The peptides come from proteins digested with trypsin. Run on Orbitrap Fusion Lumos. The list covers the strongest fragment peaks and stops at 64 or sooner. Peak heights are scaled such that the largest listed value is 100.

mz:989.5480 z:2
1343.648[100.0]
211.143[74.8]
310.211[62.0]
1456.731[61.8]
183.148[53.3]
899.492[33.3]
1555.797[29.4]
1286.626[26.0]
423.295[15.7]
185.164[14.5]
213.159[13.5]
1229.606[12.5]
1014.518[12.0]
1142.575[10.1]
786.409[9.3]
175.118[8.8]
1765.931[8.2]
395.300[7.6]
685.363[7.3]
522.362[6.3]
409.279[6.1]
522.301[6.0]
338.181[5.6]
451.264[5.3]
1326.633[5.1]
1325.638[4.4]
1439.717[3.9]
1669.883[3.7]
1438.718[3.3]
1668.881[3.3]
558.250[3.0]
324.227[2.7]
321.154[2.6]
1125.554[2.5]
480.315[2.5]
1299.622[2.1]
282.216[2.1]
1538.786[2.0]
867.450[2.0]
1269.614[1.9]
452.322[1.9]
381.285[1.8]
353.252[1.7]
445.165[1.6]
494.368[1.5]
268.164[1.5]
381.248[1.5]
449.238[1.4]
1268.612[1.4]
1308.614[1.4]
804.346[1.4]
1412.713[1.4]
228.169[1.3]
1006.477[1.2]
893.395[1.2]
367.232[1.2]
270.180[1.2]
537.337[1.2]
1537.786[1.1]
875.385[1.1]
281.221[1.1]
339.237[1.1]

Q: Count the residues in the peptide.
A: Residues: 18.

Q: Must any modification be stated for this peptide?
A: No modification to report.

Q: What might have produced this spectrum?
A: {"VIPIVLGGSQDLTYALYR": "99%"}

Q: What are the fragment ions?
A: 175.12: y1, 183.15: int. IP-CO, 185.16: a2, 211.14: int. IP, 213.16: b2, 270.18: int. VLG, 282.22: a3, 310.21: b3, 321.15: y2-NH3, 324.23: int. IPI, 338.18: y2, 395.30: a4, 423.30: b4, 449.24: int. LTYA, 451.26: y3, 480.32: int. PIVLG, 494.37: a5, 522.30: y4, 522.36: b5, 537.34: int. PIVLGG, 685.36: y5, 786.41: y6, 899.49: y7, 1014.52: y8, 1125.55: y9-NH3, 1142.58: y9, 1229.61: y10, 1268.61: y11-H2O, 1269.61: y11-NH3, 1286.63: y11, 1325.64: y12-H2O, 1326.63: y12-NH3, 1343.65: y12, 1438.72: y13-H2O, 1439.72: y13-NH3, 1456.73: y13, 1537.79: y14-H2O, 1538.79: y14-NH3, 1555.80: y14, 1668.88: y15, 1669.88: y15 iso1, 1765.93: y16

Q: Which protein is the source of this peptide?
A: Arginase (Fjoh_1852, A5FIU4), residues 115 to 132.